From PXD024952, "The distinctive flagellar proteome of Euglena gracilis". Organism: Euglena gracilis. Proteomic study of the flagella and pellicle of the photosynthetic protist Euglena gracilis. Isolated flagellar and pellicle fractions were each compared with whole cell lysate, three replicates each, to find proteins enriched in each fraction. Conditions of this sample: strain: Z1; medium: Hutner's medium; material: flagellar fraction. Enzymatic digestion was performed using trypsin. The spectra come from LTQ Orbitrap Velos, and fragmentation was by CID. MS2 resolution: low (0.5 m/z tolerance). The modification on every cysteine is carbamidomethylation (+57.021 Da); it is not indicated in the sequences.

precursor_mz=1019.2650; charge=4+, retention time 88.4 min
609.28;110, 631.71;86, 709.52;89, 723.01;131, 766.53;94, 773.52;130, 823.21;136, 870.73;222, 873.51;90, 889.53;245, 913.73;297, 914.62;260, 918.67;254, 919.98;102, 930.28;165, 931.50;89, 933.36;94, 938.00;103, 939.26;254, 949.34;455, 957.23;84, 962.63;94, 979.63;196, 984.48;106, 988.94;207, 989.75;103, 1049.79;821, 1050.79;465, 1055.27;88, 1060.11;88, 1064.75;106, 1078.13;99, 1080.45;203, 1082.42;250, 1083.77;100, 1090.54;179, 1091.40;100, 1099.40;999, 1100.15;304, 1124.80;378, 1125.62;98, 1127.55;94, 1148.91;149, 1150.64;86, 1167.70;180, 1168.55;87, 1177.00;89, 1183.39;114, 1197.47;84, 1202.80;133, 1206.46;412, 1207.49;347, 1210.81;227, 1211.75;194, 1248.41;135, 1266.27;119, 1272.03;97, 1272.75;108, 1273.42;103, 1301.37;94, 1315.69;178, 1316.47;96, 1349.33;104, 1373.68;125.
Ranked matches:
#1 TIVMGVNHTEYQASMDVVSN(deam)ASCTTNCLAPLVHVLLK | possible
#2 TIVMGVNHTEYQASMDVVSNASCTTN(deam)CLAPLVHVLLK | unlikely
#3 TIVMGVNHTEYQASMDVVSNASCTTNCLAPLVHVLLK as its M+1 isotope | unlikely
Peak labels for the first candidate: 609.28 y5; 918.67 y8; 949.34 y17++; 1049.79 y19++; 1099.40 y20++; 1206.46 y22++; 1315.69 y24++; 1082.42 b10; 1373.68 b12; 723.01 b13++; 889.53 b16++; 1124.80 b21++; 766.53 b14++ or y21+++